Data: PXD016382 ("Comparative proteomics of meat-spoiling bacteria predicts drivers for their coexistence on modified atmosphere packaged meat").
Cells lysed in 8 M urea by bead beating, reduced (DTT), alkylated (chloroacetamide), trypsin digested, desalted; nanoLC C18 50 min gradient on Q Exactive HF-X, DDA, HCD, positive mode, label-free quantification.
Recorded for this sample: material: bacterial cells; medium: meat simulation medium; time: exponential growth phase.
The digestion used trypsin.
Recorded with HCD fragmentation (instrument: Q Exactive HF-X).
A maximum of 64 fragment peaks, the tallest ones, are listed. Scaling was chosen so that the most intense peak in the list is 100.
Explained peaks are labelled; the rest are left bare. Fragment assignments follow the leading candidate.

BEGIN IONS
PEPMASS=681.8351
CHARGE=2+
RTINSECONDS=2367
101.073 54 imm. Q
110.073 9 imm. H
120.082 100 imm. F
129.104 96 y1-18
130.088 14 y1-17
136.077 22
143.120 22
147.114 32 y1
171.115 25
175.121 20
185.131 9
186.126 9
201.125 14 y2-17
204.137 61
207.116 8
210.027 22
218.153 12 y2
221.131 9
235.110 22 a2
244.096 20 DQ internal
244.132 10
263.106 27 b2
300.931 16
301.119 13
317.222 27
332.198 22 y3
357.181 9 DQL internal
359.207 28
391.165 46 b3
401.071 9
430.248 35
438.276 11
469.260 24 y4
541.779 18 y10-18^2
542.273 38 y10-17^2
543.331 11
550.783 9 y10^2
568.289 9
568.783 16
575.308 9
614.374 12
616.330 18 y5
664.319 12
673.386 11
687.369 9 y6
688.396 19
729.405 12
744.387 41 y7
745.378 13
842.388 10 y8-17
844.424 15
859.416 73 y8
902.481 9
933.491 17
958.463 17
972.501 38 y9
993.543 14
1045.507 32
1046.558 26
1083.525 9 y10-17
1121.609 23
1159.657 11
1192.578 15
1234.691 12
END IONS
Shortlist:
- FDQLDGAFHNAK	very high, 99%
Formula: C61H87N17O19
Intensity explained: 53%
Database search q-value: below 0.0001
Neutral mass: 1361.656 Da
Order taken from the database: F1-D2
Apparently also in the isolation window: KIQSNYQALIGK, 2+, precursor 681.90. Ions: y2 204.137, y3 317.222, b8 933.491, y9 993.543, y10 1121.609, b10 1159.657, y11 1234.691